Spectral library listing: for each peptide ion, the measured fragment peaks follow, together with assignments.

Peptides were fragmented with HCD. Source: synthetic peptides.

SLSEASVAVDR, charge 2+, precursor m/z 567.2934
943.453 : 1
935.451 : 1
933.464 : 83 [y9]
915.454 : 5 [y9-H2O]
846.432 : 20 [y8]
828.423 : 3 [y8-H2O]
717.389 : 54 [y7]
700.371 : 1
699.379 : 2 [y7-H2O]
646.352 : 51 [y6]
628.340 : 1 [y6-H2O]
559.320 : 18 [y5]
558.289 : 3 [precursor-H2O(2+)]
557.256 : 1 [b6-H2O]
549.283 : 2
539.244 : 1
535.759 : 1
488.235 : 2 [b5]
470.224 : 4 [b5-H2O]
460.251 : 31 [y4]
458.229 : 4 [y9-H2O(2+)]
456.207 : 2
452.214 : 2
443.223 : 2 [y4-NH3]
442.228 : 1
438.193 : 1
425.207 : 1
417.199 : 2 [b4]
399.188 : 6 [b4-H2O]
389.214 : 8 [y3]
381.177 : 2
375.150 : 2 [internal SEAS]
372.189 : 1 [y3-NH3]
371.193 : 2
357.140 : 5
339.130 : 1
312.155 : 1
290.146 : 5 [y2]
288.156 : 9 [b3]
288.119 : 9 [internal SEA]
273.119 : 2 [y2-NH3]
270.145 : 8 [b3-H2O]
270.109 : 3 [internal SEA-H2O]
258.145 : 2 [internal ASV]
240.134 : 1 [internal ASV-H2O]
217.082 : 17 [internal SE]
201.123 : 36 [b2]
199.071 : 3 [internal SE-H2O]
189.087 : 8 [internal SE-CO]
175.119 : 16 [y1]
173.129 : 100 [a2]
171.077 : 2
Probability: 0.99

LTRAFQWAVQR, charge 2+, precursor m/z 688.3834
1245.637 : 15 [y10-NH3]
1219.653 : 19
1201.649 : 47 [b10]
1173.654 : 23 [a10]
1144.605 : 21 [y9-NH3]
1114.545 : 14
1073.592 : 50 [b9]
1045.591 : 26 [a9]
1005.525 : 82 [y8]
974.519 : 55 [b8]
946.541 : 16
934.486 : 54 [y7]
903.481 : 19 [b7]
887.433 : 21
875.497 : 18
787.424 : 35 [y6]
774.354 : 60
717.408 : 29 [b6]
679.875 : 94 [precursor-NH3(2+)]
679.378 : 61 [precursor-H2O(2+)]
670.870 : 23
670.381 : 16
666.372 : 61
659.363 : 55 [y5]
648.851 : 22
631.842 : 13 [y10(2+)]
595.347 : 14
589.338 : 11 [b5]
581.318 : 22 [y9(2+)]
572.806 : 17 [y9-NH3(2+)]
487.765 : 16 [b8(2+)]
486.255 : 11
482.261 : 22
476.236 : 12
473.281 : 23 [y4]
464.251 : 12
438.248 : 12
429.197 : 11
425.251 : 13 [b4-NH3]
402.245 : 18 [y3]
399.218 : 19
385.214 : 16 [y3-NH3]
377.182 : 22
371.241 : 29 [b3]
354.214 : 18 [b3-NH3]
330.167 : 10
303.179 : 19 [y2]
298.177 : 11
286.150 : 43 [y2-NH3]
269.124 : 12
268.139 : 10
260.196 : 11
241.128 : 13
235.144 : 13
228.135 : 16 [internal VQ]
215.139 : 25 [b2]
187.143 : 16 [a2]
175.119 : 100 [y1]
159.092 : 11 [immonium W]
158.092 : 10 [y1-NH3]
147.113 : 14
136.076 : 19
129.103 : 17
112.087 : 14 [immonium R-NH3]
Probability: 0.99

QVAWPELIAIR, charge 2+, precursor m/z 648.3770
1166.622 : 7
1068.620 : 34 [y9]
1019.549 : 3
997.583 : 17 [y8]
983.474 : 1
811.504 : 100 [y7]
714.450 : 3 [y6]
639.372 : 61 [precursor-H2O(2+)]
603.316 : 2
585.408 : 4 [y5]
499.296 : 4 [y8(2+)]
490.783 : 2 [y8-NH3(2+)]
485.251 : 6 [b4]
472.324 : 2 [y4]
468.225 : 8 [b4-NH3]
467.240 : 5 [b4-H2O]
457.255 : 4 [a4]
441.227 : 2
440.229 : 10
439.245 : 4
406.255 : 14 [y7(2+)]
359.241 : 3 [y3]
340.188 : 1 [internal PEL]
299.171 : 21 [b3]
282.142 : 2 [b3-NH3]
281.161 : 7 [b3-H2O]
276.170 : 3
258.123 : 6 [internal AW]
230.129 : 1 [internal AW-CO]
228.134 : 16 [b2]
227.102 : 1 [internal PE]
215.139 : 1
211.107 : 2 [b2-NH3]
210.124 : 5 [b2-H2O]
200.139 : 21 [a2]
187.144 : 1
187.087 : 3
183.113 : 5
182.129 : 4
175.119 : 2 [y1]
159.092 : 19 [immonium W]
129.102 : 11
120.081 : 1
Probability: 0.99